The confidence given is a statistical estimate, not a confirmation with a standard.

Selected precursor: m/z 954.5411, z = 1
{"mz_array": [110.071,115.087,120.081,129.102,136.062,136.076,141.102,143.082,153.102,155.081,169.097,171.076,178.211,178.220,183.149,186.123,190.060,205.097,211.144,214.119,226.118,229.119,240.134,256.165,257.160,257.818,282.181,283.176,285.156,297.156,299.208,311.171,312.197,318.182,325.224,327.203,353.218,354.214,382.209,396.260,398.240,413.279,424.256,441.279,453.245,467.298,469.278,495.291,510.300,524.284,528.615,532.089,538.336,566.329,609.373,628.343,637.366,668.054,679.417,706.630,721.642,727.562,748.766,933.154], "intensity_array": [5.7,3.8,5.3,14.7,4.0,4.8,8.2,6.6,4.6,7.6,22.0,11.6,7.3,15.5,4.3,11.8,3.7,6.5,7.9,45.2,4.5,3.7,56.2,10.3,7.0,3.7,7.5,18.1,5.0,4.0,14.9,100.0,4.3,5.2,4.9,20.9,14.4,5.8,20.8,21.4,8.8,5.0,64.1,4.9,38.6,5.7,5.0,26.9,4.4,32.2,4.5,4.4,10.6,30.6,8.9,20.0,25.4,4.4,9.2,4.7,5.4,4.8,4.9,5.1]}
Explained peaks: 205.097 is y1+ +W | 318.182 is y2+ +L | 628.343 is y6+ | 143.082 is b2+ +AA | 214.119 is b3+ +A | 327.203 is b4+ +L | 424.256 is b5+ +P | 495.291 is b6+ +A | 566.329 is b7+ +A | 637.366 is b8+ +A | 115.087 is a2+ | 186.123 is a3+ | 299.208 is a4+ | 396.260 is a5+ | 467.298 is a6+ | 538.336 is a7+ | 609.373 is a8+ | 240.134 is internal PAA | 256.165 is internal AAL | 282.181 is internal ALP | 311.171 is internal PAAA | 353.218 is internal AALP
Putative peptide: AAALPAAALW
P(correct): 0.99
Chemical formula: C46H71N11O11; Theoretical neutral mass: 953.5335 Da; Error: +0.4 ppm; Bond coverage: 8 of 9; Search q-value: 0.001; Order not fixed by the main ion series: none

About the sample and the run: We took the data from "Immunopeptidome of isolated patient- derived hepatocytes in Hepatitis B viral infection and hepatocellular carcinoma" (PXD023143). Derived from Homo sapiens. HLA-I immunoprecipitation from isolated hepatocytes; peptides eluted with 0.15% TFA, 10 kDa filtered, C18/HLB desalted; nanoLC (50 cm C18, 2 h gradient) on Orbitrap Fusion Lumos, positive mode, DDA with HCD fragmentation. Experimental condition: extract: HLA-I bound peptides (immunoprecipitation). Proteolytic digestion was not part of the sample preparation. The mass spectrometer used was Orbitrap Fusion Lumos, with HCD as the fragmentation method.